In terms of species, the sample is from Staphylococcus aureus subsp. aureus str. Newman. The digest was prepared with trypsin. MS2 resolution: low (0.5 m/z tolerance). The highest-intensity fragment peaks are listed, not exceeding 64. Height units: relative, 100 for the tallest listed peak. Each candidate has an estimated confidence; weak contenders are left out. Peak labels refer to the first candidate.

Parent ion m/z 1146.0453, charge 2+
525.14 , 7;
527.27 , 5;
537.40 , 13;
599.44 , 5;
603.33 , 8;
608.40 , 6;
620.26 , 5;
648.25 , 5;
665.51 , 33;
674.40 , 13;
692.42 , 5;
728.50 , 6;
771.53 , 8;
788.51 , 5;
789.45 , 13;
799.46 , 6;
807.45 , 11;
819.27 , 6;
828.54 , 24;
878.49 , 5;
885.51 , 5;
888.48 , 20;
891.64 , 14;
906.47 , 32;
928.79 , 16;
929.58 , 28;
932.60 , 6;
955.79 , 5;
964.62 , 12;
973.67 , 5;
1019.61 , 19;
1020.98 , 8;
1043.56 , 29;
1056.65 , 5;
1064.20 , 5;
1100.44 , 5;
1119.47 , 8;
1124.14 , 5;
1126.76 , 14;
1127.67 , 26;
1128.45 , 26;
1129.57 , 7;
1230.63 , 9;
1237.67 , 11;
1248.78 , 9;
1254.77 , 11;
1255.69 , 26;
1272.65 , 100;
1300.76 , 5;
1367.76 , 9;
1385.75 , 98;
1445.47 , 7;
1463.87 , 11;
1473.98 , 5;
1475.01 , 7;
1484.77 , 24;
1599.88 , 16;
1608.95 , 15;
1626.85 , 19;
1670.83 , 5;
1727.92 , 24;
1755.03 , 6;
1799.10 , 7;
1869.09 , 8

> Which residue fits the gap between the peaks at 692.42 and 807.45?
Observed 115.03, residue mass 115.03, matched to aspartate (D).

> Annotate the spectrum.
y4 537.40
y5 +A 608.40
y6 +G 665.51
y7 +Y 828.54
y8 +T 929.58
y9 +N 1043.56
y11 +QT 1272.65
y12 +I 1385.75
y13 +V 1484.77
y14 +D 1599.88
y15 +A 1670.83
y16 +G 1727.92
y17 +A 1799.10
y18(2+) +E 964.62
y19(2+) +I 1020.98
b7 692.42
b8 +D 807.45
b9 +V 906.47
b10 +I 1019.61
b12 +QT 1248.78
b14 +NT 1463.87
b15 +Y 1626.85
b17 +GA 1755.03
b18 +N 1869.09
y10-NH3 1127.67
y11-NH3 1255.69
y12-H2O 1367.76
b6-H2O 603.33
b7-H2O 674.40
b8-H2O 789.45
b9-H2O 888.48
b12-H2O 1230.63
b15-H2O 1608.95
a9 878.49

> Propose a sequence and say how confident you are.
SYIEAGADVIQTNTYGANFEK - almost certain

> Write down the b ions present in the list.
b7, b8, b9, b10, b12, b14, b15, b17 and b18.

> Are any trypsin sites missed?
Zero missed sites.